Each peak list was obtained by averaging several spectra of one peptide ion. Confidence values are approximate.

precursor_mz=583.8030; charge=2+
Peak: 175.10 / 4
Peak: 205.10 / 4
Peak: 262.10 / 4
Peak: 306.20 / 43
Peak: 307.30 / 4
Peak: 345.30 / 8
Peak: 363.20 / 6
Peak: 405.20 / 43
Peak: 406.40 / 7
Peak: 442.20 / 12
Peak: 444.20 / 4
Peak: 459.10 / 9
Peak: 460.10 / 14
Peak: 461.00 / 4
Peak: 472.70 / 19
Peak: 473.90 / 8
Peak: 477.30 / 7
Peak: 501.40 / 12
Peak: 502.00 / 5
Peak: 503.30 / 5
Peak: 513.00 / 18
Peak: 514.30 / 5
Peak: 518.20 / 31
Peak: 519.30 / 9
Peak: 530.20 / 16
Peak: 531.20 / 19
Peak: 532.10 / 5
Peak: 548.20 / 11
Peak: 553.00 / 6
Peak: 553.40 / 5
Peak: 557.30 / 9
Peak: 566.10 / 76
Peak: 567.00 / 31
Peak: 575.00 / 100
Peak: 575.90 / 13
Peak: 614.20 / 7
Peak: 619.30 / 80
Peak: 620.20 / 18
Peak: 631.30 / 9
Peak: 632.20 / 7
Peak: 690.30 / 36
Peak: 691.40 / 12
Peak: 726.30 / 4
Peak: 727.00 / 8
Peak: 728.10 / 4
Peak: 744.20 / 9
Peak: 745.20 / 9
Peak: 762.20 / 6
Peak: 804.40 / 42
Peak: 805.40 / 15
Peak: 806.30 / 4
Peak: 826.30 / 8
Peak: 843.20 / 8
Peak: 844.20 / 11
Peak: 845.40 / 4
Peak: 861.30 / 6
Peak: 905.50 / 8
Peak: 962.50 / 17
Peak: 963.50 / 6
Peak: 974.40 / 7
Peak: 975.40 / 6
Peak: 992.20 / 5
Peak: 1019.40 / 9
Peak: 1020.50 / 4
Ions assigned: 175.10 = y_1 | 306.20 = y_2 | 405.20 = y_3 | 518.20 = y_4 | 619.30 = y_5 | 690.30 = y_6 | 804.40 = y_7 | 905.50 = y_8 | 962.50 = y_9 | 1019.40 = y_10 | 205.10 = b_2 | 262.10 = b_3 | 363.20 = b_4 | 477.30 = b_5 | 548.20 = b_6 | 762.20 = b_8 | 861.30 = b_9 | 472.70 = y_9-H2O^2 | 459.10 = b_5-H2O | 460.10 = b_5-NH3 | 530.20 = b_6-H2O | 531.20 = b_6-NH3 | 631.30 = b_7-H2O | 974.40 = b_10-H2O | 575.00 = prec-H2O^2 | 406.40 = y_3 iso1 | 461.00 = b_5-NH3 iso1 | 519.30 = y_4 iso1 | 532.10 = b_6-NH3 iso1 | 620.20 = y_5 iso1 | 691.40 = y_6 iso1 | 805.40 = y_7 iso1 | 963.50 = y_9 iso1 | 1020.50 = y_10 iso1
Ranked matches:
* FGGTNATLVMR (secure, 99%)
Modifications: none; Calculated monoisotopic mass: 1165.5914 Da; Share of listed intensity explained: 67%; Bonds covered: 10 of 10; Protein match: 3-oxoacyl-[acyl-carrier-protein] synthase 1 (fabB, P0A953); Location: 392-402; Residues the ladder does not order: none

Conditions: In terms of species, the sample is from Escherichia coli. Fragmentation method: CID. MS2 resolution: low (0.5 m/z tolerance).